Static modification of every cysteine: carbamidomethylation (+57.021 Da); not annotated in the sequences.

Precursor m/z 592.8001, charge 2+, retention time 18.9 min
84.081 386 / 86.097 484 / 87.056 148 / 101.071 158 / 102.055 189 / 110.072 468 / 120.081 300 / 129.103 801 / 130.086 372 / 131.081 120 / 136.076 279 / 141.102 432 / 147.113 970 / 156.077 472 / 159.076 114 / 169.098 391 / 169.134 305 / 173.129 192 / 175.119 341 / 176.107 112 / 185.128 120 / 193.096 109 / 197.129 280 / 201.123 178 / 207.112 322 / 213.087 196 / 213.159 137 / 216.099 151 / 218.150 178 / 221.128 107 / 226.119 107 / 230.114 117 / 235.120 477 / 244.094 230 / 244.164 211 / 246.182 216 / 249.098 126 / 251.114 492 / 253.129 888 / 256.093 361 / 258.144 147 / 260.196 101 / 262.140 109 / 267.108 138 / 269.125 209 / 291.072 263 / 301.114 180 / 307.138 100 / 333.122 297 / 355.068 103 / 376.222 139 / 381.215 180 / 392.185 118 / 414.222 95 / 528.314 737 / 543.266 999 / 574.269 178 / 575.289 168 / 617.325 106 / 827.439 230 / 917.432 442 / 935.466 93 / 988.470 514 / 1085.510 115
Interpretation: VPAGNENQEVK, probability 0.99
Calculated monoisotopic mass: 1183.5833 Da | Intensity explained: 35% | Bond coverage: 6 of 10 | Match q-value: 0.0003 | From protein: Uracil-DNA glycosylase (ung-1, Q9U221) | Precursor neutral mass: 1183.586 Da
Fragment assignments: Imm-K-NH3 84.081, Imm-N 87.056, Imm-Q 101.071, Imm-E 102.055, y1-H2O 129.103, y1-NH3 130.086, y1 147.113, a2 169.134, b2 197.129, int(PAG) 226.119, y2 246.182, int(GNE) 301.114, y10^2+ 543.266, y5 617.325, y8 917.432, y9 988.470

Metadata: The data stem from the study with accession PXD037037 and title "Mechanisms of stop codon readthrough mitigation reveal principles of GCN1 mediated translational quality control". Organisms in this study: Caenorhabditis elegans and Homo sapiens. Proteolysis was carried out with trypsin. Spectra were recorded on Q Exactive HF using HCD fragmentation.